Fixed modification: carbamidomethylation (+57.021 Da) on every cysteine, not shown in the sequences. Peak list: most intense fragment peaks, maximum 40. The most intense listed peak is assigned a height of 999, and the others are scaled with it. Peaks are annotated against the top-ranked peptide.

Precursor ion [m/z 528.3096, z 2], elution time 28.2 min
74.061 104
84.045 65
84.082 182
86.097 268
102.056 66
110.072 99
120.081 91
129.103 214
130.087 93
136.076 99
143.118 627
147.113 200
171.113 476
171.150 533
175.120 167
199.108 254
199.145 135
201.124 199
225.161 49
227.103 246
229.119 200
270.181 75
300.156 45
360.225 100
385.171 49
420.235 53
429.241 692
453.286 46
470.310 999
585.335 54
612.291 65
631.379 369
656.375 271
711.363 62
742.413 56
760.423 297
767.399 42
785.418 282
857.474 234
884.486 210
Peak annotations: 147.113 y_1; 360.225 y_3; 631.379 y_6; 760.423 y_7; 857.474 y_8; 429.241 y_8^2; 199.145 b_2; 129.103 y_1-H2O; 130.087 y_1-NH3; 742.413 y_7-H2O; 420.235 y_8-H2O^2; 171.150 a_2; 385.171 internal PEGT; 74.061 Imm-T; 84.045 Imm-E-H2O; 84.082 Imm-K-NH3; 86.097 Imm-L/I; 102.056 Imm-E
Interpretation: VVPEGTINVK (very high)
Molecular formula: C47H82N12O15 | Mass error: +2.3 ppm | Share of listed intensity explained: 44% | Source protein: phosphoacetylglucosamine mutase (FUG_LOCUS257744, A0A4E9DW94) | Location: 282-291 | Organism: Gibberella zeae | Order taken from the database: G5-I7, N8-V9

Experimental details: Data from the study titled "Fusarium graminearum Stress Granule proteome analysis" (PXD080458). Organism: Fusarium graminearum. Cleavage enzyme: trypsin. The peptides were measured on Q Exactive.